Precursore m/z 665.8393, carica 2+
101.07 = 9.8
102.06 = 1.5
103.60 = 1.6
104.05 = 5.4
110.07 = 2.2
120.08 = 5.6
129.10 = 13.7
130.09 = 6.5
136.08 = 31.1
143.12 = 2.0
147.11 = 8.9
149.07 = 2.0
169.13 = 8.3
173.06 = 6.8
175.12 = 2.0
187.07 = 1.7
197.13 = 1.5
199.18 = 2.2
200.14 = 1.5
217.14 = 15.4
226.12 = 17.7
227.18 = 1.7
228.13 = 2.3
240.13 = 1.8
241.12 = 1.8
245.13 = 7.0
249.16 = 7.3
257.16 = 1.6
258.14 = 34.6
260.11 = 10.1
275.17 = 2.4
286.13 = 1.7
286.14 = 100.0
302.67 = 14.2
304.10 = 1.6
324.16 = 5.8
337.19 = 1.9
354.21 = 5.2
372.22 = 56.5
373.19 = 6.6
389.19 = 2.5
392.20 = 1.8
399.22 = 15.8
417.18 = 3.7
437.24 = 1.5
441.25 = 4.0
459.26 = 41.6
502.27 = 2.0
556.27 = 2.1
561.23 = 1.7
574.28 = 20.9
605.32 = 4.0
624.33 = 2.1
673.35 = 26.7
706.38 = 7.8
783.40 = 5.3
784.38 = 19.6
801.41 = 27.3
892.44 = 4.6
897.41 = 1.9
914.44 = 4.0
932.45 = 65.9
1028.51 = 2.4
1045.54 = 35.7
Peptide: no confident match
Observed mass: 1329.664 Da

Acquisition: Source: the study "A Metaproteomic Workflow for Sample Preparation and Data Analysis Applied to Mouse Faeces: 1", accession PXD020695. Methodological study of metaproteomics on mouse faeces, assessing sample preparation (with or without low speed centrifugation to remove debris) and data analysis strategies such as metagenome-derived versus single-organism databases and one- versus two-step searches. Metaproteome results are compared with metagenome taxonomy and function. Experimental condition: organism: mouse gut metagenome; material: faeces. The protease here was trypsin. Acquired on Q Exactive HF with HCD.